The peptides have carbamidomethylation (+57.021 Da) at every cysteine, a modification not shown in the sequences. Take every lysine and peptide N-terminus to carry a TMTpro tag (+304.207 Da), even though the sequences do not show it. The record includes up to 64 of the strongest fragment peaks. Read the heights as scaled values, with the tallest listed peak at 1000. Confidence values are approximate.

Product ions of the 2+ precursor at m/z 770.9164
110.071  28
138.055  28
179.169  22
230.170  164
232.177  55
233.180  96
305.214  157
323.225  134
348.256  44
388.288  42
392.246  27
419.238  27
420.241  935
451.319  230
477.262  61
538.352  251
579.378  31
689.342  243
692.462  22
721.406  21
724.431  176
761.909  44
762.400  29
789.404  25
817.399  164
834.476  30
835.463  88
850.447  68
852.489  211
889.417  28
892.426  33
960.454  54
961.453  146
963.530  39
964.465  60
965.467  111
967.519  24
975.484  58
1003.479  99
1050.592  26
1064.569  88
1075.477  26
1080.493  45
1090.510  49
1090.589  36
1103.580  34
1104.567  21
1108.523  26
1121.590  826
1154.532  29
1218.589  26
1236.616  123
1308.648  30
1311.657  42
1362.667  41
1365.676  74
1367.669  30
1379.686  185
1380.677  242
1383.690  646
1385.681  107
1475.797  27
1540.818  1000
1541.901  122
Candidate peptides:
  DPENGWSK (prob. 0.90)
Formula: C56[13C]14H107N13[15N]4O21 | Backbone bonds with an ion: 4 of 7 | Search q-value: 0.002 | Source protein: Kelch-like protein 31 (Klhl31, A6I1G5) | Taxon: Rattus norvegicus | Precursor neutral mass: 1539.818 Da | Residues the ladder does not order: P2-G5
Labelled peaks:
1540.82,prec
420.24,b1
1121.59,y7
538.35,y2
451.32,y1
724.43,y3
817.40,b5
305.21,whole tag
1003.48,b6
975.48,a6
1090.51,b7
761.91,prec-H2O²⁺
1103.58,y7-H2O
762.40,prec-NH3²⁺
392.25,a1
789.40,a5
1104.57,y7-NH3

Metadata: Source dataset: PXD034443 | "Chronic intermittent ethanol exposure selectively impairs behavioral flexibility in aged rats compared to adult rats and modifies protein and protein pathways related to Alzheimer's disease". Sampled organism(s): Rattus norvegicus. Cleavage enzyme: trypsin. Instrument used: Q Exactive HF.